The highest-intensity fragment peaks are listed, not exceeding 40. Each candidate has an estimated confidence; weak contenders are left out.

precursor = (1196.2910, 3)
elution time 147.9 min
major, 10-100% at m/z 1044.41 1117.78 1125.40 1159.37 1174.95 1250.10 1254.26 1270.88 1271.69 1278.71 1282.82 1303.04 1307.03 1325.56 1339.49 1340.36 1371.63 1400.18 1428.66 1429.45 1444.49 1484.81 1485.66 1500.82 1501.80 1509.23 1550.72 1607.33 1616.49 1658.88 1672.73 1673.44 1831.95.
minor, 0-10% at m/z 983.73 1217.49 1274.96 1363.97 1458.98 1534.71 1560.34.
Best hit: DVTGFVLGGHGDDMVPLVRYSYAGGIPLETLIPK (very likely)
Modifications: none; Molecular formula: C164H256N40O48S; Protein: Malate dehydrogenase (mdh, P49814); Taxon: Bacillus subtilis; Measured neutral mass: 3585.851 Da; Order not fixed by the main ion series: D1-V2, T3-F5, G11-D13, M14-V15, P16-Y20, S21-G24, P27-L28, T30-I32, P33-K34
Peak identities: 1339.49: b26(2+), 1672.73: b32(2+), 1428.66: y27(2+), 1044.41: y19(2+), 1500.82: b15, 1282.82: b25(2+), 1303.04: y24(2+), 1125.40: y32(3+), 1371.63: y25(2+), 1509.23: b29(2+), 1159.37: y21(2+), 1501.80: b15 iso1, 1270.88: b13, 1444.49: b28(2+), 1400.18: y26(2+), 1484.81: y28(2+), 1254.26: b24(2+), 1271.69: b13 iso1, 1458.98: y14, 983.73: b19(2+) or b10, 1534.71: y29(2+)

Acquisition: The analysed material came from Bacillus subtilis subsp. subtilis str. 168. Experimental condition: strain: 168 trp+; material: cells; extract: Lys-C digest; method: LTQ Orbitrap Elite, CID. The method of fragmentation was CID. Fragment masses are of low resolution, good to about 0.5 m/z.